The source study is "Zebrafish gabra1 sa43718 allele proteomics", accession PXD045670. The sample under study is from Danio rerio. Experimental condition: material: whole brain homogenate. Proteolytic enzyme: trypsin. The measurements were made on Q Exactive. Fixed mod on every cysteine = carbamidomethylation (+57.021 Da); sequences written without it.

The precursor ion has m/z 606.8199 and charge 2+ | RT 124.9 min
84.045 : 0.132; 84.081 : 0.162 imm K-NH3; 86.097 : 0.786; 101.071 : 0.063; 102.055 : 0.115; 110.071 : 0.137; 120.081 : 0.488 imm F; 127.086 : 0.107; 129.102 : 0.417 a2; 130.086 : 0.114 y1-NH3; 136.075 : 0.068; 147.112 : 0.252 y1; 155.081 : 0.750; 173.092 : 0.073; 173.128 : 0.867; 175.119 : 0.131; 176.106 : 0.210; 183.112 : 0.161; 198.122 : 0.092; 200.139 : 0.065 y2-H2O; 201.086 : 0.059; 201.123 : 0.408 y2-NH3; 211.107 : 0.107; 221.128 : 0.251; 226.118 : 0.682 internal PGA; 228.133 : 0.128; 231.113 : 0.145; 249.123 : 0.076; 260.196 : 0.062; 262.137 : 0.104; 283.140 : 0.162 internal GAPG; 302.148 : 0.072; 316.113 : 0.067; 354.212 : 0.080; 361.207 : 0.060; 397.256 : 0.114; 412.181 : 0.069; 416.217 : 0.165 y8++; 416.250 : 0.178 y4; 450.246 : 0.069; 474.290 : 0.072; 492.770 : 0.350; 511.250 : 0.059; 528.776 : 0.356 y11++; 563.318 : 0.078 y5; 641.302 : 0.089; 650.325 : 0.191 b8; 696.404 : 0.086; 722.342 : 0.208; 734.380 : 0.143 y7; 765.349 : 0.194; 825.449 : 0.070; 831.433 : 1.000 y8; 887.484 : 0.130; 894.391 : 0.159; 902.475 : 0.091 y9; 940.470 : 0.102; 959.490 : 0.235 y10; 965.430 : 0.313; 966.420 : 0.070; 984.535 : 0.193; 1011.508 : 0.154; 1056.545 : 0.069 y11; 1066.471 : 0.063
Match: GVPGAPGNFPTAK
Chance of being right: 0.99
Mods: none | Formula: C55H85N15O16 | Calculated monoisotopic mass: 1211.6299 Da | Precursor error: -3.8 ppm | Intensity explained: 41% | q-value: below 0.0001 | From protein: Double-stranded RNA-binding protein Staufen homolog 2 (stau2, Q7ZW47) | Protein positions: 429-441 | Species: Danio rerio | Neutral mass: 1211.625 Da | Residues whose order the peaks leave open: G1-V2, G7-N8, P10-A12